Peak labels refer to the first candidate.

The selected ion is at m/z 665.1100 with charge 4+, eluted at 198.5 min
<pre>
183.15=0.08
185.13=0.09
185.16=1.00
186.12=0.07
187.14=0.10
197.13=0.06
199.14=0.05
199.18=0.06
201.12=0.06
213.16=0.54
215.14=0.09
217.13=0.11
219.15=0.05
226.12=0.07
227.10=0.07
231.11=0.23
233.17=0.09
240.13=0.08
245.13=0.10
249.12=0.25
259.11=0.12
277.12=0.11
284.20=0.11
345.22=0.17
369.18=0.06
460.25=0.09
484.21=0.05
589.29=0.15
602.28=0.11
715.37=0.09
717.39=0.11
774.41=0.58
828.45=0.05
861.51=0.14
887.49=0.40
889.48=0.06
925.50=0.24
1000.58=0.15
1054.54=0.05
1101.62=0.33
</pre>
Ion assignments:
- y_3 +AVR, 345.22
- y_4 +D, 460.25
- y_5 +E, 589.29
- y_6 +K, 717.39
- y_7 +G, 774.41
- y_8 +I, 887.49
- y_9 +I, 1000.58
- y_10 +T, 1101.62
- b_2 +VI, 213.16
- a_2, 185.16
- internal GK, 186.12
- internal IT-CO, 187.14
- internal IT-H2O, 197.13
- internal IT, 215.14
- internal FP-CO, 217.13
- internal PAA, 240.13
- internal FP, 245.13
- internal IIG, 284.20
- internal PAAE, 369.18
- internal PAAED, 484.21
Peptide matches:
- VIFPAAEDKDQDLITIIGKEDAVR isolated at M+1 (0.90)
Mods: none | Molecular formula: C118H194N30O39 | Monoisotopic mass: 2655.4119 Da | Backbone bonds with an ion: 9 of 23 | Measured neutral mass: 2656.411 Da (M+1 peak) | Order not shown by the fragments: V1-I2, F3-I14, A22-R24

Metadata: This sample is of Homo sapiens origin. Recorded for this sample: method: SILAC spike-in standard, Q Exactive LC-MS/MS. Digest: trypsin. Fragmentation: HCD.